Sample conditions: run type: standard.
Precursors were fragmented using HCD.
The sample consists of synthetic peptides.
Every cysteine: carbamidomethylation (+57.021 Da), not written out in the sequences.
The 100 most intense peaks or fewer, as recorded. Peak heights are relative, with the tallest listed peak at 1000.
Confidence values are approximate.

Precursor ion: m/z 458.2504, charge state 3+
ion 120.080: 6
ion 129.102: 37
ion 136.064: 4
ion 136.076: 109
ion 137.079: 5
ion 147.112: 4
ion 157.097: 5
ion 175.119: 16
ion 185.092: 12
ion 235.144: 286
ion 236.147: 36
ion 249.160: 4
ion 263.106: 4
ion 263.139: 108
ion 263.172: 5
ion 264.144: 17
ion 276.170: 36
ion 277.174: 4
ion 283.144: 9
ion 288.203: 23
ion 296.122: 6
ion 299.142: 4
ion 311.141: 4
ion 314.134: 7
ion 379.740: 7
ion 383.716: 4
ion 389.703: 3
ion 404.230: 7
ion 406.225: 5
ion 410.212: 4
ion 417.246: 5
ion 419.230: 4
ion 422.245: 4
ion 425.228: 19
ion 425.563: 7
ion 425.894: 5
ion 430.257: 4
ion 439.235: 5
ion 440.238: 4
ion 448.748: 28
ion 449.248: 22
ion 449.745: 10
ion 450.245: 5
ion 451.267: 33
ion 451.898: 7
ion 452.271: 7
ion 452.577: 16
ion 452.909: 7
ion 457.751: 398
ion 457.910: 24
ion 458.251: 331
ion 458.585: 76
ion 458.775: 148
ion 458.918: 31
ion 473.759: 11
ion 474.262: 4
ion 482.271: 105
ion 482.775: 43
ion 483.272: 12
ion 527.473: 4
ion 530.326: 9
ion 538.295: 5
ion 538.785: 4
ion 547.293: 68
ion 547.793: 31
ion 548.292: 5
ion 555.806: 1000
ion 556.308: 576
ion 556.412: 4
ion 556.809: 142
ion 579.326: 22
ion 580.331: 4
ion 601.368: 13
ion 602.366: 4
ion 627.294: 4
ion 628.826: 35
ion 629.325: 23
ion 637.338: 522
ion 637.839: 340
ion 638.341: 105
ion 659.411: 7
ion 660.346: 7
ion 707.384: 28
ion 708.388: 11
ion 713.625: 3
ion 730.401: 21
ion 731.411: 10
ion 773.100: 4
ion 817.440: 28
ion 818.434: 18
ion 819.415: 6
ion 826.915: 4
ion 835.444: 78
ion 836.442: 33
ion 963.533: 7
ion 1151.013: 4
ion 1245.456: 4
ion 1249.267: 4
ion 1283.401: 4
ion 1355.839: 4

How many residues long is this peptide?
Its length is 10 residues.

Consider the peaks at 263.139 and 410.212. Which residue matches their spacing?
Gap 147.073: phenylalanine (F), residue mass 147.068.

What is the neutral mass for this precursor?
Subtract 1.00728 from the m/z and multiply the result by 3: 1371.729 Da.

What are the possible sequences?
* VYFKQQQYLR, probability 99%

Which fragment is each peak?
ion	m/z
imm. F	120.080
imm. Y	136.076
imm. Y M+1	137.079
y1	175.119
a2	235.144
a2 M+1	236.147
b2	263.139
b2 M+1	264.144
internal-FK	276.170
internal-FK M+1	277.174
internal-YF-CO	283.144
y2	288.203
internal-YF	311.141
internal-FKQ	404.230
b3	410.212
y9+++	425.228
y9+++ M+1	425.563
y9+++ M+2	425.894
internal-YFK	439.235
y3	451.267
y3 M+1	452.271
p-NH3+++	452.577
p-NH3+++ M+1	452.909
p+++	458.251
p+++ M+1	458.585
p+++ M+2	458.918
y7-NH3++	473.759
y7-NH3++ M+1	474.262
y7++	482.271
y7++ M+1	482.775
y7++ M+2	483.272
y8-NH3++	547.293
y8-NH3++ M+1	547.793
y8-NH3++ M+2	548.292
y8++	555.806
y8++ M+1	556.308
y8++ M+2	556.809
y4	579.326
y4 M+1	580.331
y9-NH3++	628.826
y9-NH3++ M+1	629.325
y9++	637.338
y9++ M+1	637.839
y9++ M+2	638.341
y5	707.384
y5 M+1	708.388
y6	835.444
y6 M+1	836.442
y7	963.533